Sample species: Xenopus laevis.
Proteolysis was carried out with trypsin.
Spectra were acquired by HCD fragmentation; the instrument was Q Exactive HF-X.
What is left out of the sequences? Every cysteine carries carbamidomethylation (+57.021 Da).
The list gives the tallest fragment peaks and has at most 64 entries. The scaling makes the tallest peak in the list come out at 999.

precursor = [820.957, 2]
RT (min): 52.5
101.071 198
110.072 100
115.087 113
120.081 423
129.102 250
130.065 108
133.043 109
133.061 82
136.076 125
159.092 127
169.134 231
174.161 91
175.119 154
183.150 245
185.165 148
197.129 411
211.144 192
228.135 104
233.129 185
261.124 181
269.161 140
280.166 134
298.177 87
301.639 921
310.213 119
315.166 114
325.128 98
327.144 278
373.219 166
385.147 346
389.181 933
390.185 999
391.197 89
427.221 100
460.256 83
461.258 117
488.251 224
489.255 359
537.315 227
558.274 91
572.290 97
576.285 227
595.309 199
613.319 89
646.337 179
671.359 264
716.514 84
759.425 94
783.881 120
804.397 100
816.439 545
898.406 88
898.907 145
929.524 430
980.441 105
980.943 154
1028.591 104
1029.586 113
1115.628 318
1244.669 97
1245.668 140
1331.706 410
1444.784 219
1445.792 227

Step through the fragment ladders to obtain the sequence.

The precursor, m/z 820.957 with charge state 2+, has neutral mass 1639.899 Da.

y series, C-terminal residue first, counted from water plus a proton (19.018):
y1 175.119: +156.101 = R
y3 373.219: +198.100 = a gap that may be P + T (this step gives no order)
y5 646.337: +273.118 = a gap that may be C(+57.02) + L/I, or S + W (this step gives no order)
y6 759.425: +113.088 = L/I
y7 816.439: +57.014 = G
y8 929.524: +113.085 = L/I
y9 1028.591: +99.067 = V
y10 1115.628: +87.037 = S
y11 1244.669: +129.041 = E
y12 1331.706: +87.037 = S
y13 1444.784: +113.078 = L/I
From the end of the y ladder to the whole peptide (MH+): 196.12 = a gap that may be P + V (this step gives no order)

Starting from a proton (1.007), the b series reads from the N-terminus:
b2 197.129: +196.122 = a gap that may be P + V (this step gives no order)
b3 310.213: +113.084 = L/I
b 613.319: +303.106 = an unresolved gap

These steps get as far as {196.122}LSESVLGL{273.118}{198.100}R, leaving the gaps open. Each L may be isoleucine.

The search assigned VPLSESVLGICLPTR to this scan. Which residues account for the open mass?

Gap 196.122 -> VP (196.121)
Gap 273.118 -> C[Carbamidomethyl]L (273.115)
Gap 198.100 -> PT (198.100)
The peptide's calculated mass is 1639.897 Da.

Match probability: 99%
Interpreted peaks: 133.043 = immonium C(cam), 169.134 = a2, 175.119 = y1, 197.129 = b2, 280.166 = int. PLS-H2O, 298.177 = int. PLS, 310.213 = b3, 373.219 = y3, 427.221 = int. PLSE, 595.309 = b6-H2O, 613.319 = b6, 646.337 = y5, 759.425 = y6, 816.439 = y7, 929.524 = y8, 1028.591 = y9, 1029.586 = y9 isotope, 1115.628 = y10, 1244.669 = y11, 1245.668 = y11 isotope, 1331.706 = y12, 1444.784 = y13, 1445.792 = y13 isotope